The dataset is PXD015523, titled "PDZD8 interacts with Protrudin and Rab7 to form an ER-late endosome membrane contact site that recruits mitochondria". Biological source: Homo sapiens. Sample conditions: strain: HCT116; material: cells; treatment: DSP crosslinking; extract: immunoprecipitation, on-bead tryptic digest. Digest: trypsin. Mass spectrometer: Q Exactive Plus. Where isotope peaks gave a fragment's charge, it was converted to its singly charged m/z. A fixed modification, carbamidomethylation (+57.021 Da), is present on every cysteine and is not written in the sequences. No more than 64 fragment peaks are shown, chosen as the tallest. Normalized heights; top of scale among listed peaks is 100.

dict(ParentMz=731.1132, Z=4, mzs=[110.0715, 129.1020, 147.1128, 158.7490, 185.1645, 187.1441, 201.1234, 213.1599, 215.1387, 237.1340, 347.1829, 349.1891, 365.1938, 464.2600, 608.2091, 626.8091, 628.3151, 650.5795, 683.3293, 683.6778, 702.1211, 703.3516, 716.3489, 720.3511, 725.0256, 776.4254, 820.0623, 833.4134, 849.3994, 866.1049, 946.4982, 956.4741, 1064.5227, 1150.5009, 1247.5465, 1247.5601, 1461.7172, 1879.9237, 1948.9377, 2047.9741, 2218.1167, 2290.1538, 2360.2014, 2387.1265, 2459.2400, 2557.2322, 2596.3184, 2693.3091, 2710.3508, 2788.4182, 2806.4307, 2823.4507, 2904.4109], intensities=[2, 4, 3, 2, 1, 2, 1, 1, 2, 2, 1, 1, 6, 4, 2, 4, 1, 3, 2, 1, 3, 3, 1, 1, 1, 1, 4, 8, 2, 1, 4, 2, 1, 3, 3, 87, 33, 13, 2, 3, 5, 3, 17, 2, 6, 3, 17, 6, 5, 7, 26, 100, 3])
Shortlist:
#1 LNHVAAGLVS(+79.97)PSLKSDTSSKEIEEAMK [85%]
PTMs: phosphorylation on S10
Matched intensity: 24%
Bonds covered: 10 of 26
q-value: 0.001
From protein: Serine/arginine-rich splicing factor 11 (SRSF11, Q05519)
Position in protein: 198-224
Measured neutral mass: 2920.424 Da
Order not fixed by the main ion series: L1-H3, A6-S10, P11-D16, T17-S18, S19-K20, I22-E24, A25-M26
Peak annotations: 147.1128 y1; 349.1891 y3; 720.3511 y6; 849.3994 y7; 1064.5227 y9; 626.8091 y11^2; 1879.9237 y17; 2387.1265 y22; 820.0623 y23^3; 2557.2322 y24; 365.1938 b3; 464.2600 b4; 129.1020 y1-H2O; 1948.9377 y18-H3PO4; 2218.1167 y21-H3PO4; 2360.2014 y23-H3PO4; 2459.2400 y24-H3PO4; 2596.3184 y25-H3PO4; 2710.3508 y26-H3PO4; 347.1829 b3-H2O; 110.0715 immonium H